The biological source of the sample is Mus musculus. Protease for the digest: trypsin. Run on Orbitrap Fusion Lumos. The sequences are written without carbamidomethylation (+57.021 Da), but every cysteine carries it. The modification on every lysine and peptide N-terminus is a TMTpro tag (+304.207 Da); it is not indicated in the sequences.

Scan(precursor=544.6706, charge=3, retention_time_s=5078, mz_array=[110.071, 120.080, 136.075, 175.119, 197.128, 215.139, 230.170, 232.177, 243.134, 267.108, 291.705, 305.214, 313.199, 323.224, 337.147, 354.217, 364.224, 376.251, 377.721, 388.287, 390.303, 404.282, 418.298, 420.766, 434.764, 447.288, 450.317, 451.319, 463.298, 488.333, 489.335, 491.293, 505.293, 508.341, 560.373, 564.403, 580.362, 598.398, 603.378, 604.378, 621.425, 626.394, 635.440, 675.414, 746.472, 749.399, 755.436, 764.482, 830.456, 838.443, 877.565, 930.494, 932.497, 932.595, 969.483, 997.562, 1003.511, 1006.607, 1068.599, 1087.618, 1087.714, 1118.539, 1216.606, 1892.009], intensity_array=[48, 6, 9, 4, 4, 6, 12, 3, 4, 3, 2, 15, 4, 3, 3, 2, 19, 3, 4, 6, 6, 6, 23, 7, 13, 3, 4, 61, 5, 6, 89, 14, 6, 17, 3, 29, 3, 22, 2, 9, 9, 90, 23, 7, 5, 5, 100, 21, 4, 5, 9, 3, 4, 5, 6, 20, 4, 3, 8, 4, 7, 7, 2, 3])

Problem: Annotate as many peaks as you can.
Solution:
b4 755.436
b3 626.394
b2 489.335
y1 451.319
imm. H 110.071
y2 564.403
b1 418.298
y3 635.440
a3 598.398
y4 764.482
b6 997.562
tag ion 305.214
b5 2+ 434.764
y5 877.565
b7 1068.599
internal-EI-CO 215.139
a1 390.303
y4-H2O 746.472
internal-EI 243.134
internal-HE 267.108
y6 1006.607

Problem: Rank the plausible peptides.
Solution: LAHEIEALK (prob. 0.99)